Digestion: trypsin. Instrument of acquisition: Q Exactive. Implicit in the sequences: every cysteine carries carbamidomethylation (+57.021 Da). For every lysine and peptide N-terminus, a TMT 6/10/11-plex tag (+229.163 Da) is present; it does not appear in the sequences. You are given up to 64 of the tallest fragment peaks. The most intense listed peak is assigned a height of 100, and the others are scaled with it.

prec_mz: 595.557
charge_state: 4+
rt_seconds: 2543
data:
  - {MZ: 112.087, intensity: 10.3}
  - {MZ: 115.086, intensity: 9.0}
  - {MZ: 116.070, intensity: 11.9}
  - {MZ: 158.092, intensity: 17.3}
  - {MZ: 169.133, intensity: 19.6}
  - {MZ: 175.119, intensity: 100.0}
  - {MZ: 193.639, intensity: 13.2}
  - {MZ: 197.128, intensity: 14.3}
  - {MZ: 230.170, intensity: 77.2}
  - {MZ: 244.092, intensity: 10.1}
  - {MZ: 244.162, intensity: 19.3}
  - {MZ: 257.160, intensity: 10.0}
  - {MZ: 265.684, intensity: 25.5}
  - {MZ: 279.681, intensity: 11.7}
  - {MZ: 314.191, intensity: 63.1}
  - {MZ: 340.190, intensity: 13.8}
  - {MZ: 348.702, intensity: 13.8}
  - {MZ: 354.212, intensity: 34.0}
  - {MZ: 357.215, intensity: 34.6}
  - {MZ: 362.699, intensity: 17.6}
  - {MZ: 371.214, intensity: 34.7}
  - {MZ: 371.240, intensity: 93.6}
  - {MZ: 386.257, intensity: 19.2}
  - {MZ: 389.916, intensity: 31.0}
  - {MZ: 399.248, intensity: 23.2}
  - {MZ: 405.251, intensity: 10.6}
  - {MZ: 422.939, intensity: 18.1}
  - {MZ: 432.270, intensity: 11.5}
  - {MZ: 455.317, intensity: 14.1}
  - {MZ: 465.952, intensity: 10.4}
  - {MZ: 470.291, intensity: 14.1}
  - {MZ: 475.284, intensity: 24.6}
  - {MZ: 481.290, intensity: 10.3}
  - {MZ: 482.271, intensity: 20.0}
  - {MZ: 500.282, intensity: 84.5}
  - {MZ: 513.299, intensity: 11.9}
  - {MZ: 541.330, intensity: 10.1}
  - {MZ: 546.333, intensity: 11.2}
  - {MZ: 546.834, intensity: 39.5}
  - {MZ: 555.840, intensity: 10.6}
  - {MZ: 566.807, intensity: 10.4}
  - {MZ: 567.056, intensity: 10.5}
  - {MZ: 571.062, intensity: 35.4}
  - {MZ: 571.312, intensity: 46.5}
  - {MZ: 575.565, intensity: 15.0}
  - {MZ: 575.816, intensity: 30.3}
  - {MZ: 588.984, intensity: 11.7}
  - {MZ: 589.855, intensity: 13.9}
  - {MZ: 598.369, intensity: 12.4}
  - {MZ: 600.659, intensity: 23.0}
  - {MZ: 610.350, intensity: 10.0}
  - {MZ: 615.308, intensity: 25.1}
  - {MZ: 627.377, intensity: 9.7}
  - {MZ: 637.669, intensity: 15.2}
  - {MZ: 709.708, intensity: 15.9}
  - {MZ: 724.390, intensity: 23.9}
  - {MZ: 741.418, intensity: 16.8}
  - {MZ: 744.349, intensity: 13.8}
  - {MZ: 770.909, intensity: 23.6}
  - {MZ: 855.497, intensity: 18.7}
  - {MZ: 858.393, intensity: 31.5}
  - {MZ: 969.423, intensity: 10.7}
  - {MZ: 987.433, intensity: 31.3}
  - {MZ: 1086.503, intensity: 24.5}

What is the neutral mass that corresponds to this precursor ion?
First m/z − 1.00728, then × 4: 2378.199 Da.

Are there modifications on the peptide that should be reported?
Yes, it is modified: phosphorylation on S4.

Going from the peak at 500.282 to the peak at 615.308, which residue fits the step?
The two peaks differ by 115.026; this matches aspartate (D), residue mass 115.027.

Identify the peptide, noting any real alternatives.
#1 RTAS[+79.9663]NPKVENEDEPVR, very high

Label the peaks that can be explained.
112.087 is immonium R-NH3, 158.092 is y1-NH3, 169.133 is internal-PV-CO, 175.119 is y1, 193.639 is b1++, 197.128 is internal-PV, 230.170 is whole tag, 244.092 is internal-EN, 244.162 is b2++, 257.160 is y2-NH3, 279.681 is b3++, 314.191 is b4-H3PO4++, 354.212 is y3-NH3, 371.214 is b5-H3PO4++, 371.240 is y3, 455.317 is internal-PK, 470.291 is b2-NH3, 482.271 is y4-H2O, 500.282 is y4, 541.330 is b3-NH3, 571.062 is prec-H3PO4++++, 571.312 is prec-H3PO4++++ isotope, 598.369 is b7-H3PO4++, 615.308 is y5, 627.377 is b4-H3PO4, 741.418 is b5-H3PO4, 744.349 is y6, 770.909 is y11++, 858.393 is y7, 969.423 is y8-H2O, 987.433 is y8, 1086.503 is y9

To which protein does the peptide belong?
Isoform 2 of Phosphatidylinositol 4-kinase beta (PI4KB, Q9UBF8-2), residues 291 to 306.

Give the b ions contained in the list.
b1, b2 and b3.

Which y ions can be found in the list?
y1, y3, y4, y5, y6, y7, y8, y9 and y11.

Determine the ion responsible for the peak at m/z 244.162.
What appears at m/z 244.162 is b2++, namely the first 2 residues (RT), charge 2+.